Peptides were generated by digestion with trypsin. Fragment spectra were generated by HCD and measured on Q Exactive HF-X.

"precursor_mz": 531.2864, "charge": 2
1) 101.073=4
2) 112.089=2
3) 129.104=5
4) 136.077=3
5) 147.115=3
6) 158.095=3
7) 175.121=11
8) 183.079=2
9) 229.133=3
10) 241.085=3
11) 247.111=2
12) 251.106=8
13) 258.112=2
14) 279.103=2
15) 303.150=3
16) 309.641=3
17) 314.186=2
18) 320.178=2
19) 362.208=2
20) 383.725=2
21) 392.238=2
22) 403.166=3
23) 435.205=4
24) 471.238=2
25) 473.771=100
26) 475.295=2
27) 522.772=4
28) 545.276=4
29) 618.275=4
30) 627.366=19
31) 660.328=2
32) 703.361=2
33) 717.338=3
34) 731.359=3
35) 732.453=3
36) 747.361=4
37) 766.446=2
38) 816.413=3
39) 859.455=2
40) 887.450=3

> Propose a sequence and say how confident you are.
DYRPNAVAR (99%)

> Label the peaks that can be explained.
  175.121 y1 +R
  627.366 y6
  314.186 y6^2+
  392.238 y7^2+ +R
  473.771 y8^2+ +Y
  279.103 b2 +DY
  435.205 b3 +R
  717.338 b6 +PNA
  816.413 b7 +V
  887.450 b8 +A
  158.095 y1-NH3
  229.133 y2-NH3
  766.446 y7-NH3
  383.725 y7-NH3^2+
  251.106 a2
  859.455 a8
  522.772 parent-NH3^2+
  320.178 int YR
  112.089 imm. R-NH3
  136.077 imm. Y

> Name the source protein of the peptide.
Catabolite control protein A (ccpA, A0A4R9CF12, Carnobacterium divergens), residues 48 to 56 (other genes whose proteins hold it: 1).

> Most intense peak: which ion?
m/z 473.771 is labelled y8^2+, which refers to the last 8 residues (YRPNAVAR), charge 2+.